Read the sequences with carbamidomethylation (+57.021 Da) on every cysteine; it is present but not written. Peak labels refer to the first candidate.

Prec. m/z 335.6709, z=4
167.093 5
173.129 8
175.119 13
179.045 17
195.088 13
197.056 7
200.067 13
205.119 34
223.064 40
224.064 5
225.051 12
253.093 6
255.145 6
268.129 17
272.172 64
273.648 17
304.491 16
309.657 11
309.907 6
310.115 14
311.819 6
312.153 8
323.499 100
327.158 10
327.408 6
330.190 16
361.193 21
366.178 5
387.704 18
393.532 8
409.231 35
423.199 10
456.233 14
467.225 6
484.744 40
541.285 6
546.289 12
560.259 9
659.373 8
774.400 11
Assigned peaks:
167.093	int. GH-CO
175.119	y1
195.088	int. GH
205.119	y3 2+
253.093	int. HD
255.145	y2-NH3
272.172	y2
273.648	y4 2+
304.491	y7 3+
310.115	int. GHD
323.499	y8 3+
330.190	y5 2+
361.193	y9 3+
366.178	int. HDI
387.704	y6 2+
409.231	y3
423.199	int. LGHD
456.233	y7 2+
484.744	y8 2+
541.285	y9 2+
546.289	y4
659.373	y5
774.400	y6
Peptide call: NGSLGHDIHHPR 0.99
Mods: none | Precursor mass error: +0.3 ppm | Explained intensity: 72% | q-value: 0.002 | Termini: one end was not made by the enzyme | Order not fixed by the main ion series: N1-S3

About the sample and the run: The proteins were cleaved with trypsin. Data acquired on Q Exactive HF.